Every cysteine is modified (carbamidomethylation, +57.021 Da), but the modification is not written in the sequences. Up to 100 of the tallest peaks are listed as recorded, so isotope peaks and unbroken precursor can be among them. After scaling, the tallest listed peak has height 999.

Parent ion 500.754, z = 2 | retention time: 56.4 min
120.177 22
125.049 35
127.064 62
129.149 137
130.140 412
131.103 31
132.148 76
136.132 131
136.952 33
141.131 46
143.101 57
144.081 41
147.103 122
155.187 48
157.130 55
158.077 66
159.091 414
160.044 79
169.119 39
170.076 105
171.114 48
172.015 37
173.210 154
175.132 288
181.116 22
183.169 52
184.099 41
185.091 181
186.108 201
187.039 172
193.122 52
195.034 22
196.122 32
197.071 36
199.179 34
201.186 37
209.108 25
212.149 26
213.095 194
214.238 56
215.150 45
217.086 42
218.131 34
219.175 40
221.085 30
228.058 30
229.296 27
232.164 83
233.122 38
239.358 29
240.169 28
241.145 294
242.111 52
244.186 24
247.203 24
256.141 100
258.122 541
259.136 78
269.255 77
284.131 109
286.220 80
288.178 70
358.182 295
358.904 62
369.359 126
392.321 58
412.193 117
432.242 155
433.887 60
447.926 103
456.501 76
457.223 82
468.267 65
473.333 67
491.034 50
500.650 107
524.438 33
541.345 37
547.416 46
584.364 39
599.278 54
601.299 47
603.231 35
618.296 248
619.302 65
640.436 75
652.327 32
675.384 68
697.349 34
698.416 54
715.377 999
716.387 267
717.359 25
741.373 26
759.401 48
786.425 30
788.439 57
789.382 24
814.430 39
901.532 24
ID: WVPWQER 0.99
Modifications: none
Chemical formula: C48H65N13O11
Source protein: DUF3027 domain-containing protein (MSMEG_5691, A0R436)
Residues: 110-116
Species: Mycolicibacterium smegmatis
Peak annotations: 159.091 Imm-W; 358.182 y5 2+; 618.296 y4; 619.302 y4 iso1; 697.349 b5; 715.377 y5; 716.387 y5 iso1; 814.430 y6

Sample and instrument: Sample organism: Mycolicibacterium smegmatis. Sample details: material: whole cells; medium: Middlebrook 7H9; time: mid-exponential phase (OD600 0.8); genotype: wild type. The proteins had been digested by trypsin. The spectra were recorded on Orbitrap Fusion.